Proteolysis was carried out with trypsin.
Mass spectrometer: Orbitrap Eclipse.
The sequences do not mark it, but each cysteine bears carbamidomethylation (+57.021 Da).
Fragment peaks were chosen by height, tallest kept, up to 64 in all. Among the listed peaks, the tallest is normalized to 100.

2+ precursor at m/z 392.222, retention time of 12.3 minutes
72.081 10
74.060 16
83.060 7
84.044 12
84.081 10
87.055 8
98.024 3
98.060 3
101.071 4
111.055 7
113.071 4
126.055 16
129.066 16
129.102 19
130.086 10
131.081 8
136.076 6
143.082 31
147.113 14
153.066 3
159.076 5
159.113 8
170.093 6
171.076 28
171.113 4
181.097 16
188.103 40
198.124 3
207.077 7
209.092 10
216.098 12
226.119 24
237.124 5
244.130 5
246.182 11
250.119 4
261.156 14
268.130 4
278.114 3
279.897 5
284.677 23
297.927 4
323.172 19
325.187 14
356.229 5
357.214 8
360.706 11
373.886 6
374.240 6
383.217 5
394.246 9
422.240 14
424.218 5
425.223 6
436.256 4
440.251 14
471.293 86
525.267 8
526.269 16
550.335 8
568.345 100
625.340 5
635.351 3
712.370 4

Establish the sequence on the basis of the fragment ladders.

Precursor m/z 392.222 at 2+ works out to 782.429 Da neutral mass.

Beginning at water plus a proton (19.018), read the y ions from the C-terminus:
y1 147.113: +128.095 = K
y2 246.182: +99.069 = V
y3 374.240: +128.058 = Q
y4 471.293: +97.053 = P
y5 568.345: +97.052 = P
Beyond the last y ion, up to the whole peptide (MH+): 215.09 = tentatively N + T, or Q + S, order unknown

Combined: {215.09}PPQVK. These steps give only the mass of each gap.

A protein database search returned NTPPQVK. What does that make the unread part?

215.09: NT, 215.091 by calculation
Whole peptide: calculated 782.429 Da, measured 782.429.

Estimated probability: 0.99
Peak labels: 568.345 (y5) | 471.293 (y4) | 188.103 (a2) | 226.119 (int(PQ)) | 284.677 (y5²⁺) | 129.102 (y1-H2O) | 323.172 (int(PPQ)) | 74.060 (T immonium) | 147.113 (y1) | 325.187 (int(PQV)) | 422.240 (int(PPQV)) | 216.098 (b2) | 84.044 (Q-NH3 immonium) | 246.182 (y2) | 84.081 (K-NH3 immonium) | 72.081 (V immonium) | 130.086 (y1-NH3) | 87.055 (a1) | 357.214 (y3-NH3) | 374.240 (y3) | 356.229 (y3-H2O) | 383.217 (p-H2O²⁺) | 424.218 (int(TPPQ)) | 101.071 (Q immonium) | 198.124 (int(PQ-CO))